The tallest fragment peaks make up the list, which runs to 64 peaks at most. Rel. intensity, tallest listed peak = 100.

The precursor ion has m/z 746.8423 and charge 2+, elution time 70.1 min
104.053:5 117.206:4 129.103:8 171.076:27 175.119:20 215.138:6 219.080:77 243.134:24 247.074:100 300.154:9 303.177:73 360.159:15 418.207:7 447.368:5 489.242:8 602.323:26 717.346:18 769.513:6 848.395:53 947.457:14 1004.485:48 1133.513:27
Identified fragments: M immonium (104.053) | y(1) (175.119) | internal-LE-28 (215.138) | a(2) (219.080) | internal-LE (243.134) | b(2) (247.074) | internal-LEG (300.154) | y(2) (303.177) | b(3) (360.159) | y(3) (418.207) | y(4) (489.242) | y(5) (602.323) | y(6) (717.346) | y(7) (848.395) | y(8) (947.457) | y(9) (1004.485) | y(10) (1133.513)
Possible peptides:
* DMLEGVMDIADQR	very high, 99%
Modified residues: none
Calculated monoisotopic mass: 1491.6698 Da
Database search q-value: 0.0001
Protein match: Magnesium and cobalt efflux protein CorC (corC, P0AE80)
Species: Escherichia coli
Observed mass: 1491.670 Da
Order taken from the database: D1-M2

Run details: Taxon: Escherichia coli. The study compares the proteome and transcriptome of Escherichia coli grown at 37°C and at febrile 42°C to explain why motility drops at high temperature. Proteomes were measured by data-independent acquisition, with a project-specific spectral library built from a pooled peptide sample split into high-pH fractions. SLS lysis with heat and sonication, reduction, alkylation, trypsin digestion, C18 cleanup; pooled peptides split into 6 high-pH fractions for library; nanoLC C18 on Q Exactive Plus, DDA top10 for library, DIA 19 windows for samples. Sample details: run type: fraction series; material: cells; pool: peptides of all growth temperatures (37°C and 42°C); extract: high pH reversed-phase peptide fraction. Protein cleavage by trypsin.